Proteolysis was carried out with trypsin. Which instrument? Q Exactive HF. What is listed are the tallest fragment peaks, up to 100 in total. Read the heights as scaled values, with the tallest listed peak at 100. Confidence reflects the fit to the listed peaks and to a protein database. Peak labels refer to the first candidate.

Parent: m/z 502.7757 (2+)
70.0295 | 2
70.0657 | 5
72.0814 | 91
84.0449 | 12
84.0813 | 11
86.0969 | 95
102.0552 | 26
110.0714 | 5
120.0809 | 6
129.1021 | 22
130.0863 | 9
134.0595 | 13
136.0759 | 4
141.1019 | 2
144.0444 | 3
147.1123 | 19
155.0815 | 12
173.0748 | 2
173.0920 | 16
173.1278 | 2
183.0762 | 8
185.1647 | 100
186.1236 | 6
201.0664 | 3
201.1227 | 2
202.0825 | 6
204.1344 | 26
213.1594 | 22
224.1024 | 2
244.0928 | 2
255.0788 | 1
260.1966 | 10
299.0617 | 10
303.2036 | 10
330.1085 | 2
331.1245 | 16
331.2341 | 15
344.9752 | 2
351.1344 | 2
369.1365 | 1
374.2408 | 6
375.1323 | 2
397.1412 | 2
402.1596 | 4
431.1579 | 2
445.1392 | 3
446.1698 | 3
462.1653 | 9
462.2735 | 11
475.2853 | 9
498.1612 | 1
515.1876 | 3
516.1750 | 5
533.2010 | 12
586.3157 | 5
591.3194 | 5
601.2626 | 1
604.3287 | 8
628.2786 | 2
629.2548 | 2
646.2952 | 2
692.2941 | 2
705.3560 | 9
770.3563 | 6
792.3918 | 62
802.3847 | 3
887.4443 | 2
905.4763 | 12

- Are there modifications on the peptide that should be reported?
  The answer is no.

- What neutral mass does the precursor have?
  That works out to 1003.537 Da: (m/z − 1.00728) × 2.

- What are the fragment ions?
  147.11 -> y1+; 260.20 -> y2+; 331.23 -> y3+; 462.27 -> y4+; 591.32 -> y5+; 705.36 -> y6+; 792.39 -> y7+; 905.48 -> y8+; 213.16 -> b2+; 129.10 -> y1-H2O+; 130.09 -> y1-NH3+; 185.16 -> a2+; 173.13 -> internal-LS-CO; 201.12 -> internal-LS; 202.08 -> internal-SN; 244.09 -> internal-NE; 331.12 -> internal-SNE; 375.13 -> internal-NEM; 446.17 -> internal-NEMA; 462.17 -> internal-SNEM; 72.08 -> immonium V; 84.04 -> immonium E-H2O; 84.08 -> immonium K-NH3; 86.10 -> immonium L/I; 102.06 -> immonium E

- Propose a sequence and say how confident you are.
  VLSNEMALK (near certain, 99%)

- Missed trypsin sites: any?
  Missed sites: 0.